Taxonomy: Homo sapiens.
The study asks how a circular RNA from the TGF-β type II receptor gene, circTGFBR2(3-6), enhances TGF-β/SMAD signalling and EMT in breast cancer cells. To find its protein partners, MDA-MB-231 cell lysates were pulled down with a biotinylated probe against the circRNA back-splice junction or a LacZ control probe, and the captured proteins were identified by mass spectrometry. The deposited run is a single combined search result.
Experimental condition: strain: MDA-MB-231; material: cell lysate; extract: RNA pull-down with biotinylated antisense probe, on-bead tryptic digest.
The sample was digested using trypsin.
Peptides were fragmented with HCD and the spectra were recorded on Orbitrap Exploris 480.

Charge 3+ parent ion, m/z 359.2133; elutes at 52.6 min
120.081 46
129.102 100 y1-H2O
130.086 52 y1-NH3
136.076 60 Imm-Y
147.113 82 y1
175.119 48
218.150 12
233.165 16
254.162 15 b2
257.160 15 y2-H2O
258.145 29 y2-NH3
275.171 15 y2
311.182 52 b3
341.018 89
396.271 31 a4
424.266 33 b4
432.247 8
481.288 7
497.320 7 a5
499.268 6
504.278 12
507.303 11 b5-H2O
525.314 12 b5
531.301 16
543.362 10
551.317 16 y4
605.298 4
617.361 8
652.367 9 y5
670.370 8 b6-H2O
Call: RPGLTYLQK
Est. probability: 0.99
PTMs: none | Chemical formula: C49H82N14O13 | Theoretical neutral mass: 1074.6186 Da | Error: -0.5 ppm | Share of listed intensity explained: 66% | Bonds covered: 6 of 8 | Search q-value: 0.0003 | Residues the ladder does not order: R1-P2, Y6-L7